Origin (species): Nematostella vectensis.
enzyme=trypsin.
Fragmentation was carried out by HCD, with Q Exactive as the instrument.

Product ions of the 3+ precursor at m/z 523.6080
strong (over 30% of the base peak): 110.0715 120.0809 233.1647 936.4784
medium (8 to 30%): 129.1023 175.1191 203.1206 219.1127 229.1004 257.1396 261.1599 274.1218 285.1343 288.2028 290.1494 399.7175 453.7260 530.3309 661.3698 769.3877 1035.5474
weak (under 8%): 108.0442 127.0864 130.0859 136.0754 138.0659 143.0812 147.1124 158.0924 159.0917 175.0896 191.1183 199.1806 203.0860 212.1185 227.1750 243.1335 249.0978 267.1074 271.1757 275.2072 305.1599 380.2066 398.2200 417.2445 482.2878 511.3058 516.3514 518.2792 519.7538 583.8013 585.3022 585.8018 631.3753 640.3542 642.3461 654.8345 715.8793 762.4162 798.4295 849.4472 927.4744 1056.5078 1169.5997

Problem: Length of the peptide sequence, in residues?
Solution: It contains 15 residues.

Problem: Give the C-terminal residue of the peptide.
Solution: Lysine, i.e. K.

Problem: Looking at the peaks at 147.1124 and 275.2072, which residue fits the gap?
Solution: The gap amounts to 128.0948; the matching residue is lysine (K) at residue mass 128.0950.

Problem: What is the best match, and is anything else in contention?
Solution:
* IFAAMVSSMDGAIKK: high, 90%

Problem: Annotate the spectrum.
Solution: imm(F) = 120.0809; a2 = 233.1647; y9 = 936.4784; b2 = 261.1599; y1-H2O = 129.1023; int. AAM = 274.1218; y10 = 1035.5474; int. FAA = 290.1494; y8 = 849.4472; y5 = 516.3514; y1 = 147.1124; y2 = 275.2072; y6 = 631.3753; y11 2+ = 583.8013; y10 2+ = 518.2792; y13 2+ = 654.8345; y1-NH3 = 130.0859; y7 = 762.4162

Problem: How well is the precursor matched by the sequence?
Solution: Calculation gives m/z 523.6107, hence an error of -5.1 ppm.